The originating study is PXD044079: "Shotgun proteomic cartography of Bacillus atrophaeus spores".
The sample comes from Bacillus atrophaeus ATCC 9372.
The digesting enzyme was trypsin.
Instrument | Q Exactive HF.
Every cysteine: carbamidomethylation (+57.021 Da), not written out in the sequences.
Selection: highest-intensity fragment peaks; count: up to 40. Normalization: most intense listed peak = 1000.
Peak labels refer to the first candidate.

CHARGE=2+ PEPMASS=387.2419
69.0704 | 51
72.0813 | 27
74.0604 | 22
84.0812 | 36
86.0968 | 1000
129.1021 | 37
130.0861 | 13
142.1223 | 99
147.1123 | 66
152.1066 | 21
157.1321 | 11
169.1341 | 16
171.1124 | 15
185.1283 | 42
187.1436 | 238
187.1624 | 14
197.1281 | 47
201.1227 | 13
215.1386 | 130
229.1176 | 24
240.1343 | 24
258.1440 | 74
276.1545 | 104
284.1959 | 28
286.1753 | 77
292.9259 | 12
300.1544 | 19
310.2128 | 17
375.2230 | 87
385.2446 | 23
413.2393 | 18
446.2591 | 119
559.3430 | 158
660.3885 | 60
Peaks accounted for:
147.1123,y(1)
276.1545,y(2)
375.2230,y(3)
446.2591,y(4)
559.3430,y(5)
660.3885,y(6)
215.1386,b(2)
129.1021,y(1)-H2O
130.0861,y(1)-NH3
258.1440,y(2)-H2O
197.1281,b(2)-H2O
310.2128,b(3)-H2O
187.1436,a(2)
157.1321,internal LA-CO
171.1124,internal AV
185.1283,internal LA
201.1227,internal VE-CO
229.1176,internal VE
284.1959,internal LAV
286.1753,internal TLA
300.1544,internal AVE
385.2446,internal TLAV
413.2393,internal LAVE
72.0813,imm. V
74.0604,imm. T
84.0812,imm. K-NH3
86.0968,imm. L/I
Proposed peptide: ITLAVEK, 0.99
Modified residues: none | Chemical formula: C35H64N8O11 | Bond coverage: 6 of 6 | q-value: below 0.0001 | Source protein: Acetyl-coenzyme A carboxylase carboxyl transferase subunit beta (accD, A0ABM5LZR9) | Position in protein: 144-150 | Organism: Bacillus atrophaeus | Order taken from the database: none